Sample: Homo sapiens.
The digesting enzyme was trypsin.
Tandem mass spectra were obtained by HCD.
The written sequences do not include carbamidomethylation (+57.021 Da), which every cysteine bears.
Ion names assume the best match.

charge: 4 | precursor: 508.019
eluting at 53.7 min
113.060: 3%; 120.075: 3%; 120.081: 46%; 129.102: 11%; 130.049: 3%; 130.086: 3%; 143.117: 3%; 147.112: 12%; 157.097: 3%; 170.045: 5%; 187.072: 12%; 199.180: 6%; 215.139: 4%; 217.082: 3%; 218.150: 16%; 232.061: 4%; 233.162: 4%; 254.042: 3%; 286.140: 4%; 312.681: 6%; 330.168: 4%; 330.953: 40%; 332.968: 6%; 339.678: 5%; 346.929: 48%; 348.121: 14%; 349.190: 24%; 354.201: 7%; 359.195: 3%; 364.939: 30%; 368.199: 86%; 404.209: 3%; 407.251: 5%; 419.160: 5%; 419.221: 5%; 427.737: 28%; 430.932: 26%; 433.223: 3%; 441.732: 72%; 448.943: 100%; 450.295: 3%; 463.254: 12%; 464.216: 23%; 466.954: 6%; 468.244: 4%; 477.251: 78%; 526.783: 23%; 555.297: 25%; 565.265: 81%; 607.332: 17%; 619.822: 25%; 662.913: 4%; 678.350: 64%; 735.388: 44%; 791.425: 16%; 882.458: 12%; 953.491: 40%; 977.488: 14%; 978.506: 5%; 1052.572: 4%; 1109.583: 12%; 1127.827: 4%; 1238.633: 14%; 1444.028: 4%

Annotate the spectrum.
147.112 = y1; 218.150 = y2; 349.190 = y3; 464.216 = y4; 565.265 = y5; 678.350 = y6; 339.678 = y6^2; 791.425 = y7; 977.488 = y9; 407.251 = b3; 607.332 = b5; 735.388 = b6; 368.199 = b6^2; 882.458 = b7; 441.732 = b7^2; 953.491 = b8; 477.251 = b8^2; 1052.572 = b9; 526.783 = b9^2; 1109.583 = b10; 555.297 = b10^2; 1238.633 = b11; 619.822 = b11^2; 129.102 = y1-H2O; 130.086 = y1-NH3; 359.195 = b6-H2O^2; 433.223 = b7-NH3^2; 468.244 = b8-H2O^2; 157.097 = int VG; 187.072 = int GE; 215.139 = int IT; 217.082 = int TD; 286.140 = int VGE; 330.168 = int ITD; 348.121 = int TDM; 419.160 = int TDMA; 120.081 = Imm-F

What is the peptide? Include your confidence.
* RHLAEQFAVGEIITDMAK | 0.99

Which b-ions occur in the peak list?
b3, b5, b6, b7, b8, b9, b10 and b11.

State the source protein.
Serine/threonine-protein kinase VRK1 (VRK1, Q99986), residues 17 to 34.

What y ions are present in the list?
y1, y2, y3, y4, y5, y6, y7 and y9.

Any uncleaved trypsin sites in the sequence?
1 (after R1).